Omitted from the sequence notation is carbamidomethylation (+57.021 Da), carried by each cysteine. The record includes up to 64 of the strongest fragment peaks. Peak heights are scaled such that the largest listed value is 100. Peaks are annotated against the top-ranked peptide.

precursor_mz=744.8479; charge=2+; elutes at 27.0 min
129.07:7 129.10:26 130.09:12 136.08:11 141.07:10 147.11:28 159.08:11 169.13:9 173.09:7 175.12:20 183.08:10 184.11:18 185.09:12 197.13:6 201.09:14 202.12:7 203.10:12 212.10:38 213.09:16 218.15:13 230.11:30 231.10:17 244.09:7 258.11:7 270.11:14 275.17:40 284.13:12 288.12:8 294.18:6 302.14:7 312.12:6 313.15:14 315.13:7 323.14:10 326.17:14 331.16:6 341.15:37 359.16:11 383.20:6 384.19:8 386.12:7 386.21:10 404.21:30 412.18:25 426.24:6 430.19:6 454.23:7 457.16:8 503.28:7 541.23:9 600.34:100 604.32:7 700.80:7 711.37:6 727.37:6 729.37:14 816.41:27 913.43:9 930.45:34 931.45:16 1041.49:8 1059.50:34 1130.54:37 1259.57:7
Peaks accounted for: 600.34 y(6)+; 275.17 y(3)+; 212.10 b(3)-H2O+; 341.15 b(4)-H2O+; 1130.54 y(11)+; 930.45 y(9)+; 1059.50 y(10)+; 404.21 y(4)+; 230.11 b(3)+; 147.11 y(1)+; 816.41 y(8)+; 129.10 y(1)-H2O+; 412.18 b(5)-H2O+; 231.10 int. TE; 213.09 int. TE-H2O; 729.37 y(7)+; 270.11 int. GTE-H2O; 326.17 int. EPV; 201.09 int. EA; 218.15 y(2)+; 130.09 y(1)-NH3+; 203.10 int. TE-CO; 284.13 int. TEA-H2O; 159.08 int. GT; 359.16 b(4)+; 386.21 y(4)-H2O+; 141.07 int. GT-H2O; 183.08 int. EA-H2O; 913.43 y(9)-NH3+; 541.23 b(6)-H2O+; 169.13 int. PV-CO; 288.12 int. GTE; 1041.49 y(10)-H2O+; 315.13 int. AEN; 1259.57 y(12)+; 454.23 int. PVEGA; 129.07 b(2)+; 302.14 int. TEA; 244.09 int. EN; 503.28 y(5)+; 202.12 a(3)+; 258.11 int. EGA; 173.09 int. EA-CO; 430.19 b(5)+; 711.37 y(7)-H2O+; 383.20 int. PVEG; 197.13 int. PV
Proposed peptides:
1) AGTEAENSEPVEGAK (prob. 99%)
Molecular formula: C60H97N17O27 | Calculated monoisotopic mass: 1487.6740 Da | Mass error: +4.9 ppm | Share of listed intensity explained: 83% | Bond coverage: 13 of 14 | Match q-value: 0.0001 | Taxon: Caenorhabditis elegans

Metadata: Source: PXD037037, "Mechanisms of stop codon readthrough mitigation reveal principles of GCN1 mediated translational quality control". The study covers Caenorhabditis elegans and Homo sapiens. Proteins were proteolysed with trypsin. MS/MS on Q Exactive HF, fragmentation by HCD.